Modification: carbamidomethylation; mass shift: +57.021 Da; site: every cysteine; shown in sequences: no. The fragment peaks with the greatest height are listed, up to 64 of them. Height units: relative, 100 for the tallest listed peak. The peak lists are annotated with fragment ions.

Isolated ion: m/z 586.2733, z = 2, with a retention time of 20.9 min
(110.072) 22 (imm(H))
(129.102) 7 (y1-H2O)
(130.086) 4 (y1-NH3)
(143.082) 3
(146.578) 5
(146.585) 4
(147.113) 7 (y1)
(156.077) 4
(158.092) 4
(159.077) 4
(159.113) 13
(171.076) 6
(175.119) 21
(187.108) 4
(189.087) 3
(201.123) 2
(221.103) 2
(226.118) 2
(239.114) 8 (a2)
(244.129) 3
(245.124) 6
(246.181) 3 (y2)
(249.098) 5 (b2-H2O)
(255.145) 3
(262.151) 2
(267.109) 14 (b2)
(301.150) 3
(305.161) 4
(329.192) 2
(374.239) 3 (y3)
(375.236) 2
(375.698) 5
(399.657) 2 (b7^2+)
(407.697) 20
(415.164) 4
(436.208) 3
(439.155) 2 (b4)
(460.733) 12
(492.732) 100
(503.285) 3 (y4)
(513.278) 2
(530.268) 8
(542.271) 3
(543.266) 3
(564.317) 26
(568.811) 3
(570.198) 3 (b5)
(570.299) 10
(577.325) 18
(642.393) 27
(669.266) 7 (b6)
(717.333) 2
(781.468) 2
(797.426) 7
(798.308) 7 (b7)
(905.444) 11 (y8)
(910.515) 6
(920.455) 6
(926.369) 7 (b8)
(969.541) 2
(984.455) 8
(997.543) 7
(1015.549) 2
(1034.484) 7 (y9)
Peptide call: HEGDMVEQVK (0.99)
Calculated mass: 1170.5339 Da
Bond coverage: 8 of 9
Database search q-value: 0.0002
Protein match: Saccharopine dehydrogenase [NAD(+), L-lysine-forming] (A0A0F7SHI1)
Location: 171-180
Observed mass: 1170.532 Da
Order not fixed by the main ion series: G3-D4

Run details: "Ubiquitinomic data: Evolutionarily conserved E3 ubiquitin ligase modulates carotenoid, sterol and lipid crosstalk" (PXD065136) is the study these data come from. Organism: Phaffia rhodozyma. Sample details: strain: CBS 6938; genotype: wild type; material: cells; time: 12 h culture; extract: K-ε-GG ubiquitin remnant peptide enrichment. Protease used: trypsin. The mass spectrometer used was Q Exactive HF-X, with HCD as the fragmentation method.